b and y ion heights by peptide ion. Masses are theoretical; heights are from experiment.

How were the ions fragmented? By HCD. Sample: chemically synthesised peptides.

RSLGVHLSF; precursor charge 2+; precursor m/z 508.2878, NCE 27
166.086 | 128 y1; 253.118 | 108 y2; 325.690 | 1000 b6++; 366.202 | 45 y3; 382.232 | 614 b7++; 425.748 | 596 b8++; 503.261 | 66 y4; 513.314 | 207 b5; 650.373 | 353 b6; 763.457 | 68 b7

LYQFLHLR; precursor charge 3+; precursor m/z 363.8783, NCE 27
175.119 | 180 y1; 213.135 | 180 y3++; 269.677 | 88 y4++; 277.155 | 29 b2; 288.203 | 242 y2; 343.211 | 93 y5++; 405.213 | 20 b3; 407.240 | 68 y6++; 425.262 | 500 y3; 488.772 | 205 y7++
538.346 | 467 y4; 552.282 | 6 b4; 685.414 | 1000 y5; 802.425 | 7 b6; 813.473 | 136 y6

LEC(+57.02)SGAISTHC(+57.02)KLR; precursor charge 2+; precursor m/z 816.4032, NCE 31
175.119 | 196 y1; 243.134 | 265 b2; 288.203 | 97 y2; 403.165 | 163 b3; 416.298 | 81 y3; 451.237 | 48 y7++; 490.197 | 20 b4; 507.779 | 44 y8++; 543.298 | 47 y9++; 547.218 | 40 b5
571.809 | 123 y10++; 576.329 | 235 y4; 615.325 | 170 y11++; 618.255 | 186 b6; 695.340 | 990 y12++; 713.388 | 241 y5; 731.339 | 64 b7; 759.861 | 308 y13++; 814.435 | 234 y6; 818.371 | 15 b8
901.467 | 1000 y7; 1014.551 | 490 y8; 1056.478 | 32 b10; 1085.588 | 169 y9; 1142.610 | 347 y10; 1216.509 | 33 b11; 1229.642 | 361 y11; 1344.604 | 32 b12; 1389.673 | 250 y12; 1457.688 | 30 b13
1518.715 | 20 y13

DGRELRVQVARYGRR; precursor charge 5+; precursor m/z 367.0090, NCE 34
165.082 | 15 b3++; 173.056 | 51 b2; 175.119 | 1000 y1; 194.624 | 57 y3++; 229.603 | 20 b4++; 236.474 | 29 y5+++; 243.133 | 29 b6+++; 260.153 | 60 y6+++; 276.156 | 418 b7+++; 276.156 | 418 y4++
293.175 | 150 y7+++; 318.842 | 22 b8+++; 329.157 | 485 b3; 335.862 | 323 y8+++; 354.207 | 37 y5++; 364.196 | 658 b6++; 368.884 | 633 y9+++; 388.242 | 29 y3; 389.725 | 218 y6++; 413.730 | 165 b7++
420.918 | 81 y10+++; 427.578 | 42 b11+++; 439.259 | 344 y7++; 458.199 | 426 b4; 458.613 | 119 y11+++; 477.759 | 351 b8++; 501.627 | 137 y12+++; 503.289 | 221 y8++; 527.294 | 60 b9++; 551.305 | 41 y4
552.823 | 67 y9++; 562.812 | 26 b10++

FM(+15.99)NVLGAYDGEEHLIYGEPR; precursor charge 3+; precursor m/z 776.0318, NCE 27
175.119 | 21 y1; 272.172 | 283 y2; 295.111 | 341 b2; 401.214 | 11 y3; 409.154 | 246 b3; 458.236 | 117 y4; 492.767 | 40 y8++; 508.222 | 309 b4; 621.299 | 288 y5; 621.307 | 288 b5
650.320 | 161 y11++; 678.328 | 16 b6; 707.833 | 62 y12++; 734.383 | 153 y6; 749.365 | 34 b7; 789.365 | 158 y13++; 796.856 | 16 b14++; 824.884 | 132 y14++; 847.467 | 102 y7; 853.394 | 903 y15++
853.398 | 903 b15++; 909.936 | 1000 y16++; 959.471 | 147 y17++; 984.526 | 65 y8; 1016.492 | 416 y18++; 1113.569 | 43 y9; 1242.611 | 12 y10; 1299.633 | 63 y11; 1414.660 | 39 y12; 1577.723 | 21 y13
1648.760 | 10 y14; 1705.782 | 18 y15; 1705.789 | 18 b15

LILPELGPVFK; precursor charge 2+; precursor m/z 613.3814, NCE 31
147.113 | 38 y1; 227.175 | 786 b2; 294.181 | 68 y2; 340.259 | 55 b3; 443.755 | 502 y8++; 490.302 | 58 y4; 500.297 | 108 y9++; 547.324 | 133 y5; 566.355 | 11 b5; 660.408 | 156 y6
789.451 | 100 y7; 886.503 | 1000 y8; 999.587 | 279 y9

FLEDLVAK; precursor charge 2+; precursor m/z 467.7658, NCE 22
147.113 | 21 y1; 218.150 | 43 y2; 261.160 | 329 b2; 317.218 | 17 y3; 337.690 | 2 y6++; 390.202 | 23 b3; 394.232 | 32 y7++; 430.302 | 29 y4; 505.229 | 11 b4; 545.329 | 92 y5
618.313 | 6 b5; 674.372 | 1000 y6; 717.382 | 9 b6; 787.456 | 198 y7

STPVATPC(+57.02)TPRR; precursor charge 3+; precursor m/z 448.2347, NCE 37
175.119 | 343 y1; 189.087 | 148 b2; 393.706 | 841 y6++; 428.273 | 78 y3; 444.229 | 222 y7++; 479.748 | 1000 y8++; 529.282 | 660 y9++; 577.809 | 242 y10++; 689.351 | 26 y5; 786.404 | 242 y6
887.452 | 20 y7; 958.489 | 59 y8

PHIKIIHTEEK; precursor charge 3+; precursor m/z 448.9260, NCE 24
147.113 | 524 y1; 235.119 | 771 b2; 276.155 | 215 y2; 420.266 | 321 b7++; 499.287 | 336 y8++; 535.311 | 291 b9++; 555.830 | 1000 y9++; 599.833 | 345 b10++; 624.359 | 548 y10++; 643.305 | 411 y5

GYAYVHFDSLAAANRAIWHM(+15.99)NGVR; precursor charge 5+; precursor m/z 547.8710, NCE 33
175.119 | 174 y1; 221.092 | 562 b2; 292.129 | 128 b3; 331.209 | 61 y3; 365.177 | 125 y6++; 445.252 | 268 y4; 458.216 | 137 y7++; 504.593 | 92 y13+++; 546.267 | 1000 b15+++; 565.967 | 54 y15+++
592.287 | 272 y5; 594.978 | 81 y16+++; 633.320 | 236 y17+++; 682.343 | 209 y18+++; 685.349 | 72 y11++; 720.867 | 187 y12++; 728.029 | 448 y19+++; 756.386 | 318 y13++; 791.905 | 384 y14++; 848.447 | 111 y15++
891.963 | 138 y16++; 949.476 | 121 y17++; 1023.010 | 171 y18++

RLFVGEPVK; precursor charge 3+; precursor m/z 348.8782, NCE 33
147.113 | 657 y1; 172.121 | 64 y3++; 246.181 | 183 y2; 270.192 | 490 b2; 343.234 | 602 y3; 417.261 | 1000 b3; 516.329 | 112 b4; 529.298 | 298 y5; 573.351 | 226 b5; 628.366 | 43 y6

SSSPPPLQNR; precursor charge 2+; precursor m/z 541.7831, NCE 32
175.071 | 38 b2; 175.119 | 38 y1; 289.162 | 19 y2; 314.182 | 72 y5++; 359.156 | 16 b4; 362.709 | 458 y6++; 411.235 | 1000 y7++; 417.220 | 20 y3; 454.751 | 66 y8++; 456.209 | 9 b5
530.305 | 23 y4; 627.357 | 345 y5; 724.410 | 503 y6; 821.463 | 217 y7; 908.495 | 33 y8